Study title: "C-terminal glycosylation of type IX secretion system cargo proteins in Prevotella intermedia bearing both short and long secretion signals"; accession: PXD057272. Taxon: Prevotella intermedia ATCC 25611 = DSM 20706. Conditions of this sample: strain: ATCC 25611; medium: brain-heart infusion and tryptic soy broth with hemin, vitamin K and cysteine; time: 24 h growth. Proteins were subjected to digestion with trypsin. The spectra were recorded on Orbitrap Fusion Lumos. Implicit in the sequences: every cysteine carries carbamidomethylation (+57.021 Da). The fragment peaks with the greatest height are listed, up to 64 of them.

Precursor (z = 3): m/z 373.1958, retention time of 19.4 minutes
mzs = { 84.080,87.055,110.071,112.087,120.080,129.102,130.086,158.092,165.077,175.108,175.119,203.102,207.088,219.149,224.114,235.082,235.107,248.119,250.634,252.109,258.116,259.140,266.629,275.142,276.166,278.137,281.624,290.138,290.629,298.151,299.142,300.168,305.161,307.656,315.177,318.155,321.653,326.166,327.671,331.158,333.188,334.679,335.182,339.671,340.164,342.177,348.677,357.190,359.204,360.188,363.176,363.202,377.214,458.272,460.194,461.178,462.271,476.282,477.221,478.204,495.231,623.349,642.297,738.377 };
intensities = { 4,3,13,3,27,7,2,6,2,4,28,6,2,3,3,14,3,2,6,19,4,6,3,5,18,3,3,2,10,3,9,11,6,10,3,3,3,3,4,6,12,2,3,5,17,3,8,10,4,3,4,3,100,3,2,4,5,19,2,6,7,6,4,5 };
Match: NHKDFVTTR [99%]
Modifications: none
Formula: C48H76N16O15
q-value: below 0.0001
Protein match: Small ribosomal subunit protein uS15 (rpsO, A0A0T7ANA3)
Position in protein: 48-56
Organism: Prevotella intermedia
Measured neutral mass: 1116.566 Da
Stretches of unproven order: none
Interpreted peaks:
175.119 y_1
276.166 y_2
377.214 y_3
476.282 y_4
623.349 y_5
738.377 y_6
335.182 y_8+++
252.109 b_2
495.231 b_4
248.119 b_4++
642.297 b_5
321.653 b_5++
158.092 y_1-NH3
259.140 y_2-NH3
359.204 y_3-H2O
360.188 y_3-NH3
458.272 y_4-H2O
235.082 b_2-NH3
363.176 b_3-NH3
477.221 b_4-H2O
478.204 b_4-NH3
87.055 a_1
224.114 a_2
175.108 TT-CO internal
203.102 TT internal
84.080 K-NH3 immonium
110.071 H immonium
112.087 R-NH3 immonium
120.080 F immonium